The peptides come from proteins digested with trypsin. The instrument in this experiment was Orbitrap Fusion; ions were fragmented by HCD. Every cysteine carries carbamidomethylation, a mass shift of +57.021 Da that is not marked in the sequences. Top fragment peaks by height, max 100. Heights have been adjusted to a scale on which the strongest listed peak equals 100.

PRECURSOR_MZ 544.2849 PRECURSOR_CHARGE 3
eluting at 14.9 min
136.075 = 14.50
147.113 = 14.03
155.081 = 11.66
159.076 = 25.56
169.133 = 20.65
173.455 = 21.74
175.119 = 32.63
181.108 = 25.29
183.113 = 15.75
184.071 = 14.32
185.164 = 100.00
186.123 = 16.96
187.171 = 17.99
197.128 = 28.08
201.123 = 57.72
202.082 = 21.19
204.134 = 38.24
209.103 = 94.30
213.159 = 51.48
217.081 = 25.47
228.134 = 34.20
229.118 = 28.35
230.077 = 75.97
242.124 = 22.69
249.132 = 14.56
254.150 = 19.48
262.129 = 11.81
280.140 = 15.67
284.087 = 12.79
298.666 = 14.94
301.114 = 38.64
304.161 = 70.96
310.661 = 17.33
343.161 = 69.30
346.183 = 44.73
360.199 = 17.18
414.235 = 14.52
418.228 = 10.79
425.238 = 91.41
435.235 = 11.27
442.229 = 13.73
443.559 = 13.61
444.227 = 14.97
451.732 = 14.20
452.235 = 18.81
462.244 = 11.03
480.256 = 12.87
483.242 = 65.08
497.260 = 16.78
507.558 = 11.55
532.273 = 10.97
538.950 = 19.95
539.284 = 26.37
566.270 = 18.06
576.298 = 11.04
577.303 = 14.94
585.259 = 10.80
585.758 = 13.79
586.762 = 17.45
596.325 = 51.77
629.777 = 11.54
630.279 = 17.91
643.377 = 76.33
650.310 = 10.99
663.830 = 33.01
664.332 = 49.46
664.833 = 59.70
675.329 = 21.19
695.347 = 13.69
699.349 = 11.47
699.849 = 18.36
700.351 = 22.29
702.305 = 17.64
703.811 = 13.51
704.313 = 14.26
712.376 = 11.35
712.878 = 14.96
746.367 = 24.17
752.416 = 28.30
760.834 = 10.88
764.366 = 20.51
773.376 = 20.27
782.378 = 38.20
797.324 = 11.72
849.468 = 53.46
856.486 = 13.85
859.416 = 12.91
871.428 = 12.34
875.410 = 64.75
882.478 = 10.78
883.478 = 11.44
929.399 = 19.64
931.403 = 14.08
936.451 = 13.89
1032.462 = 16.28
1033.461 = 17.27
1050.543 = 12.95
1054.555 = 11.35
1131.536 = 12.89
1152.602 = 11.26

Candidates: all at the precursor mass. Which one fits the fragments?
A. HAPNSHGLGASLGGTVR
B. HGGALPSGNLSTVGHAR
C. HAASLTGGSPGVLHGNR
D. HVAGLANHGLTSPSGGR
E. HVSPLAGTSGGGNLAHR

Selected: C, HAASLTGGSPGVLHGNR.

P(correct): 99%
Fragment annotation:
  175.119 y1
  181.108 a2
  184.071 internal GGS-H2O
  202.082 internal GGS
  209.103 b2
  242.124 y4^2
  254.150 internal PGV
  262.129 b3-H2O
  280.140 b3
  298.666 y5^2
  310.661 b7-H2O^2
  346.183 y3
  425.238 y8^2
  462.244 b5-H2O
  480.256 b5
  483.242 y4
  497.260 y10^2
  576.298 y12^2
  596.325 y5
  695.347 b8
  752.416 y7
  764.366 b9-H2O
  782.378 b9
  849.468 y8
  936.451 b11
  1050.543 y11